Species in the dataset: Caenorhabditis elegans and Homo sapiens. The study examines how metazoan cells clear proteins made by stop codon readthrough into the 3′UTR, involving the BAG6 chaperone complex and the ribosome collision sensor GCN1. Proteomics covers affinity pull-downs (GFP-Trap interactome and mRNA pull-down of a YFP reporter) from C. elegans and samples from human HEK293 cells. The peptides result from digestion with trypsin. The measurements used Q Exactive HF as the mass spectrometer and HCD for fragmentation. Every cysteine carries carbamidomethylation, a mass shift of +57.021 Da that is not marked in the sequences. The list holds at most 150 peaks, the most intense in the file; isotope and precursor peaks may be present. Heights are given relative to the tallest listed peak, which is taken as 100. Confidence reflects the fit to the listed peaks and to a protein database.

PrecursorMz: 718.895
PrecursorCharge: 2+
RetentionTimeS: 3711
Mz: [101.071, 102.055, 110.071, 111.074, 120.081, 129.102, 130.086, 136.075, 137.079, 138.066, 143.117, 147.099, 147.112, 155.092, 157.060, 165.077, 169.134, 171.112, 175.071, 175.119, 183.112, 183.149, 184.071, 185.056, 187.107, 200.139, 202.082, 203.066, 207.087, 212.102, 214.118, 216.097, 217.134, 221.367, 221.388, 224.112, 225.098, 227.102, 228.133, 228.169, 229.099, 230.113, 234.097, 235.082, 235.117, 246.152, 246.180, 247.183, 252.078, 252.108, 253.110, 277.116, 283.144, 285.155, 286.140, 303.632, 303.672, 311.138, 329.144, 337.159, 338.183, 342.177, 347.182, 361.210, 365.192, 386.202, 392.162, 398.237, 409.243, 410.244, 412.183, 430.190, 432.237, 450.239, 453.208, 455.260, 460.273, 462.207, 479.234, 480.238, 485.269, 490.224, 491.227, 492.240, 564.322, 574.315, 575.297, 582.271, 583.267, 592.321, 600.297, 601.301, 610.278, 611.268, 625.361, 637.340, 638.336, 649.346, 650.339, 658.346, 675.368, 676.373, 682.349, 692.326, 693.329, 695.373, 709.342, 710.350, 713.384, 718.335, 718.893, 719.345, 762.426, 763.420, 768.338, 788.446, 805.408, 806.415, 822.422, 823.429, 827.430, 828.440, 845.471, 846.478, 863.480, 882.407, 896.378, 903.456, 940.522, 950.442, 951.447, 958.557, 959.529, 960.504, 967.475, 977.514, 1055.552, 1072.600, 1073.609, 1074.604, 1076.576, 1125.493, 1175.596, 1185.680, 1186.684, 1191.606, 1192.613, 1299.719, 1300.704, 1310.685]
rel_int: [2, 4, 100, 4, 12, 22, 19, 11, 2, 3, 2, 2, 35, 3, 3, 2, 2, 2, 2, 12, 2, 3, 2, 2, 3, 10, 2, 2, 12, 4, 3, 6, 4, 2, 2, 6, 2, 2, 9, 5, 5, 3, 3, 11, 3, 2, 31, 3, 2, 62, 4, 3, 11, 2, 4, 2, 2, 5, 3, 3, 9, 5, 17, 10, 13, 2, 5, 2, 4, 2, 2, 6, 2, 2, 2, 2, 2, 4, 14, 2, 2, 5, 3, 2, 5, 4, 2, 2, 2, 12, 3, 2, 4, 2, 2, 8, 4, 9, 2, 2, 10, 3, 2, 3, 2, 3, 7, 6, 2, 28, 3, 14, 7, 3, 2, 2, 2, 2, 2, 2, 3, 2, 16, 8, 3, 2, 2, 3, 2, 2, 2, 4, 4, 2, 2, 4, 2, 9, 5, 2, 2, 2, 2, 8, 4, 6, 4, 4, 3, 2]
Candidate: HNINIGITNVDVK
Posterior probability: 99%
Modified residues: none
Explained intensity: 65%
Bond coverage: 12 of 12
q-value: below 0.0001
Protein: Choline/ethanolamine transporter FLVCR1 (FLVCR1, Q9Y5Y0)
Residues: 518-530
Neutral mass: 1435.775 Da
Order not shown by the fragments: none
Peaks accounted for:
110.071 → immonium H
252.108 → b2
147.112 → y1
246.180 → y2
129.102 → y1-18
130.086 → y1-17
347.182 → b3-18
845.471 → y8
479.234 → b4
365.192 → b3
592.321 → b5
235.082 → b2-17
361.210 → y3
200.139 → internal NI-28
675.368 → y6
1072.600 → y10
338.183 → y6^2+
228.133 → internal NI
649.346 → b6
1185.680 → y11
846.478 → y8 isotope
637.340 → b12-17^2+
762.426 → b7
430.190 → internal TNVD
1191.606 → b11
224.112 → a2
216.097 → internal TN
342.177 → internal NIN
228.169 → y2-18
564.322 → a5
1073.609 → y10 isotope
1299.719 → y12
1192.613 → b11 isotope
462.207 → b4-17
977.514 → b9
111.074 → immonium H isotope
958.557 → y9
253.110 → b2 isotope
574.315 → y5
1186.684 → y11 isotope
247.183 → y2 isotope
329.144 → internal NVD
863.480 → b8
214.118 → internal NV
676.373 → y6 isotope
234.097 → b2-18
718.893 → parent^2+
460.273 → y4
143.117 → internal IG-28
285.155 → internal NIG
171.112 → internal IG
1076.576 → b10
480.238 → b4 isotope
575.297 → b5-17
455.260 → internal NINI
788.446 → y7
960.504 → b9-17
398.237 → internal INIG
386.202 → internal GITN
1074.604 → y10 2nd isotope
658.346 → y6-17
432.237 → b8^2+
1055.552 → y10-17